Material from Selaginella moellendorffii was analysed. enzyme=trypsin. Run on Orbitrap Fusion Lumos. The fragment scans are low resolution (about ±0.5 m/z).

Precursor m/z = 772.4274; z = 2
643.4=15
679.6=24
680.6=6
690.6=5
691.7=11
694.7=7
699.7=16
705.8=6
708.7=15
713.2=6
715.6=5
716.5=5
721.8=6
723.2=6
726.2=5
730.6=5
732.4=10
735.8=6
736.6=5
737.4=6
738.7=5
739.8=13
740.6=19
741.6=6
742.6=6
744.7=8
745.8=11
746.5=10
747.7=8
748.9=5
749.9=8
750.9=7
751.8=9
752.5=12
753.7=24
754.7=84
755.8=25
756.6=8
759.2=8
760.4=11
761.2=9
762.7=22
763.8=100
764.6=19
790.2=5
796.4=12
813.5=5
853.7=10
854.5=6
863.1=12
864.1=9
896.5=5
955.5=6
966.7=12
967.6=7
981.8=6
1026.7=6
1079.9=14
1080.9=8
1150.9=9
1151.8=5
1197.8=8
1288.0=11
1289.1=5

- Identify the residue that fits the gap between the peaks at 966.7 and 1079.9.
  Taking the difference yields 113.2, in agreement with leucine or isoleucine (L/I), residue mass 113.1.

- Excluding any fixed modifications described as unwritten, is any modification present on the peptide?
  None.

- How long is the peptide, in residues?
  Residues: 13.

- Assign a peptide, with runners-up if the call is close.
  1) KQHALIIYDDLSK (confidence 0.99)

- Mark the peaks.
  691.7: b(6); 699.7: b(12) 2+ or y(12)-H2O 2+; 708.7: y(12) 2+; 740.6: y(6); 741.6: y(6) isotope; 763.8: p-H2O 2+; 853.7: y(7); 854.5: y(7) isotope; 966.7: y(8); 967.6: y(8) isotope; 1079.9: y(9); 1080.9: y(9) isotope; 1150.9: y(10); 1151.8: y(10) isotope; 1197.8: b(10); 1288.0: y(11); 1289.1: y(11) isotope

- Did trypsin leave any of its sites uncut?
  It contains 1, located after K1.

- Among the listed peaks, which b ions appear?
  b6 and b10.